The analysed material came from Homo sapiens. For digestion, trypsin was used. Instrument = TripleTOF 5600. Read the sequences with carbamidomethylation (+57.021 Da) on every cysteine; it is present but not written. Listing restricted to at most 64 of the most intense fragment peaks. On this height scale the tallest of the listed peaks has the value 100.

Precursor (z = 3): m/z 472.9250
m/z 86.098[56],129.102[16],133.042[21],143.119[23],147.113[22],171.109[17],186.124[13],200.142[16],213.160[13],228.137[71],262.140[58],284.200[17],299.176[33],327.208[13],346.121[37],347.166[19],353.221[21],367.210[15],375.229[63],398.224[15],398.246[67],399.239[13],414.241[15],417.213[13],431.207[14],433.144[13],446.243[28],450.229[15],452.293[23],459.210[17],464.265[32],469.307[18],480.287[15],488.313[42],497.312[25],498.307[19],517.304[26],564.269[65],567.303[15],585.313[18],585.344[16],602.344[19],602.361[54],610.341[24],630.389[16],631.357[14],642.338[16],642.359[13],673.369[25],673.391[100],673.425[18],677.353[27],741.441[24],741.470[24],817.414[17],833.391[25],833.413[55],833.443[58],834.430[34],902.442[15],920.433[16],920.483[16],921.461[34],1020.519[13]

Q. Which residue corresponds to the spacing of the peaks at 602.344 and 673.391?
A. The difference is 71.047, which corresponds to alanine (A), residue mass 71.037.

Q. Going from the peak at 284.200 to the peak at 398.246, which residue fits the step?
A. The residue mass of asparagine (N) is 114.043, which matches the gap of 114.046.

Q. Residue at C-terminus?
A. Lysine, symbol K.

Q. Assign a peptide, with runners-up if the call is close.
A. VALNVSCANLLDK [very high, 99%]

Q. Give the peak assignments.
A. 147.113: y1 | 262.140: y2 | 375.229: y3 | 488.313: y4 | 602.344: y5 | 673.391: y6 | 833.413: y7 | 417.213: y7^2 | 920.433: y8 | 284.200: b3 | 398.246: b4 | 497.312: b5 | 129.102: y1-H2O | 585.313: y5-NH3 | 902.442: y8-H2O | 480.287: b5-NH3 | 567.303: b6-NH3 | 143.119: a2 | 346.121: internal CAN | 86.098: imm L/I | 133.042: imm C(cam)